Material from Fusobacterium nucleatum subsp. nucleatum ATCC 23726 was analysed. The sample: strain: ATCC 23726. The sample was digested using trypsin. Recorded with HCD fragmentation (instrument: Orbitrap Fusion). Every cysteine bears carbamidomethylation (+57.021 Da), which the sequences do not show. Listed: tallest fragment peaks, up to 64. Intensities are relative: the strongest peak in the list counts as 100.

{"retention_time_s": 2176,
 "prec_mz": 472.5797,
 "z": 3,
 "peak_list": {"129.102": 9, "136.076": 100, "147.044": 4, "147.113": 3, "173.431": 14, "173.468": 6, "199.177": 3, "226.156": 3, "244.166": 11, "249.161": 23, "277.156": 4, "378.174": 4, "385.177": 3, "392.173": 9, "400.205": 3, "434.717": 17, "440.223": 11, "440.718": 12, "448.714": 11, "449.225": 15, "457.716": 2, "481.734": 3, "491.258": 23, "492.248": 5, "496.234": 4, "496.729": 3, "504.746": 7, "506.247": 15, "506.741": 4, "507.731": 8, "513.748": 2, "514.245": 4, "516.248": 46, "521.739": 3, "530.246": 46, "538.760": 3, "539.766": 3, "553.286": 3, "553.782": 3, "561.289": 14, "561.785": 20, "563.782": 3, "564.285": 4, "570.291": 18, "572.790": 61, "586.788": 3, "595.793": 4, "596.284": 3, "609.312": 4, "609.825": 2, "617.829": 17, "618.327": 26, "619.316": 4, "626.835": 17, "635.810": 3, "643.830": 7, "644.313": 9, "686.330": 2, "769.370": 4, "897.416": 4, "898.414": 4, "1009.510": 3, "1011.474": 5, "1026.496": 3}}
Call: YLLEFIQNIPK and a calcium ion in place of two protons (+37.947 Da), position not fixed by the fragments
Confidence: 0.90
Organism: Fusobacterium nucleatum
Precursor neutral mass: 1414.717 Da
Interpreted peaks:
- Y immonium, 136.076
- y10-NH3++, 618.327
- a2, 249.161
- y9-NH3++, 561.785
- y9++, 570.291
- y10++, 626.835
- y10-H2O++, 617.829
- y9-H2O++, 561.289
- y2, 244.166
- y1-H2O, 129.102
- y8-H2O++, 504.746
- b2, 277.156
- y8, 1026.496
- y2-H2O, 226.156
- y1, 147.113
- y8++, 513.748